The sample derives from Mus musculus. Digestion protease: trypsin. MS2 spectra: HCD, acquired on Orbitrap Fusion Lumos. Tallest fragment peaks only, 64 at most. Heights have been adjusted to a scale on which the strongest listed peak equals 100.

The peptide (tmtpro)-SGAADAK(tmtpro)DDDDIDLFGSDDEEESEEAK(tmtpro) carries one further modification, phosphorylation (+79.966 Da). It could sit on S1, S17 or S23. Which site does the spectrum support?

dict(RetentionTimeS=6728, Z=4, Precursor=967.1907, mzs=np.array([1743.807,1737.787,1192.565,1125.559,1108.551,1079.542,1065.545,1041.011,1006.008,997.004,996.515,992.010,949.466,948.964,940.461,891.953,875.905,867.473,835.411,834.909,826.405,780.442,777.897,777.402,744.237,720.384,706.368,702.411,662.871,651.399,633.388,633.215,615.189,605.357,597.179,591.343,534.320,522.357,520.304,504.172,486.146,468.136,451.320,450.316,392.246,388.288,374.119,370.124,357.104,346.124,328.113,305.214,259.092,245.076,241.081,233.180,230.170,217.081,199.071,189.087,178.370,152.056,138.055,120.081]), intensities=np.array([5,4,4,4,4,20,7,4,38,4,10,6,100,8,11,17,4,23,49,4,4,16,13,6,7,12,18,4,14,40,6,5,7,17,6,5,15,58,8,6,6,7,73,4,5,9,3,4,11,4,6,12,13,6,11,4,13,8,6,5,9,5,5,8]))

y5 at 867.473, y6 at 996.515 and y7 at 1125.559: consistent with S17, not with S23. Localization to S17 is in line with b11^2 at 835.411, b13^2 at 949.466 and b14^2 at 1006.008; localization to S1 is not. The modified residue is S17: (tmtpro)-SGAADAK(tmtpro)DDDDIDLFGS(ph)DDEEESEEAK(tmtpro).

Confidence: 0.99
Peak labels: immonium F = 120.081; int. ES-28 = 189.087; int. ES-18 = 199.071; int. ES = 217.081; int. EE-18 = 241.081; int. DE = 245.076; int. EE = 259.092; whole tag = 305.214; int. EES-18 = 328.113; int. EES = 346.124; int. DEE = 374.119; b1 = 392.246; y1 = 451.320; b3 = 520.304; y2 = 522.357; b4 = 591.343; b7^2 = 605.357; y3-18 = 633.388; y3 = 651.399; b8^2 = 662.871; b5 = 706.368; b9^2 = 720.384; b6 = 777.402; b10^2 = 777.897; y4 = 780.442; b11-18^2 = 826.405; b11^2 = 835.411; y5 = 867.473; b12^2 = 891.953; b13-18^2 = 940.461; b13^2 = 949.466; y6 = 996.515; b14-18^2 = 997.004; b14^2 = 1006.008; b15^2 = 1079.542; y7 = 1125.559